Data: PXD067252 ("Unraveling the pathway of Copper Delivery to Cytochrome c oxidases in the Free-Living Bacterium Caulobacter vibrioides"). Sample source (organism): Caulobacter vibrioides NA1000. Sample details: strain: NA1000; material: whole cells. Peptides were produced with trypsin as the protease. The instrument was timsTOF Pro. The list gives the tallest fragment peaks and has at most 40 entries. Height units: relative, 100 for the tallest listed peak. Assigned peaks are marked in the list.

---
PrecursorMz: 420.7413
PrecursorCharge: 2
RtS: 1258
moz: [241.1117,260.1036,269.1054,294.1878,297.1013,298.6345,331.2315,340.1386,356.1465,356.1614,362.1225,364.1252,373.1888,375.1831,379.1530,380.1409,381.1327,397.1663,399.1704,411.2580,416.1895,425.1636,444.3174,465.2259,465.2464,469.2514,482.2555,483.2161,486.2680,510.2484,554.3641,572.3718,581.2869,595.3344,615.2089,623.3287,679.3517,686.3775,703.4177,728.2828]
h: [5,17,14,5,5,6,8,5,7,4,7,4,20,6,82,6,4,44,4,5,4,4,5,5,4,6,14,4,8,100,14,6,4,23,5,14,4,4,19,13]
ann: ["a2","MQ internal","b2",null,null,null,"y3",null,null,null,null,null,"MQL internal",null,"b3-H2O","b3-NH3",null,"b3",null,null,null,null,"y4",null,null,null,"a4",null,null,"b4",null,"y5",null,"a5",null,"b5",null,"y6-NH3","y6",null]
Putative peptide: HMQLLAK
Match confidence: 99%
Chemical formula: C37H65N11O9S
Mass error: -0.8 ppm
Matched intensity: 74%
Bond coverage: 5 of 6
Protein: von Willebrand factor type A domain protein (CCNA_00602, A0A0H3C444)
Taxon: Caulobacter vibrioides
Order not shown by the fragments: A6-K7